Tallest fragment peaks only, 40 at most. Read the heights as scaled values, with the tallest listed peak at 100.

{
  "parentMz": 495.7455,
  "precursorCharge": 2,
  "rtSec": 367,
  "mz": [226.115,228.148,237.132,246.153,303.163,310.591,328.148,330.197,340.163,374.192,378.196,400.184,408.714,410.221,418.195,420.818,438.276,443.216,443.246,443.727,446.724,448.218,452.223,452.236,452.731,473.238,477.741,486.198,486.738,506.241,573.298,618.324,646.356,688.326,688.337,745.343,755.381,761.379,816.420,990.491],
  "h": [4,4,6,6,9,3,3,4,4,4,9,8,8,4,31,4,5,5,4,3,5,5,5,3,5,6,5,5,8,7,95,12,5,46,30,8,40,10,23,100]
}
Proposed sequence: SSKDPTEAR
Confidence: 99%
Modifications: none | Elemental formula: C39H67N13O17 | Cleavages seen: 5 of 8 | Protein match: DNA gyrase subunit A (gyrA, A0A0H3C8L4) | Precursor neutral mass: 989.476 Da
Assigned peaks: 990.491 -> precursor, 573.298 -> y5, 688.326 -> y6, 418.195 -> b4, 816.420 -> y7, 303.163 -> b3, 745.343 -> b7, 408.714 -> y7^2, 400.184 -> b4-18, 486.738 -> precursor-18^2, 246.153 -> y2, 443.216 -> y8-18^2, 452.236 -> y8^2, 328.148 -> internal PTE

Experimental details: organism=Caulobacter vibrioides NA1000. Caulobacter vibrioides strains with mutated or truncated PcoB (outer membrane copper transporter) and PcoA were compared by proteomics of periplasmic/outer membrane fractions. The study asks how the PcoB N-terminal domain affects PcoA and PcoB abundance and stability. Protein cleavage by trypsin. Spectra were acquired on timsTOF Pro.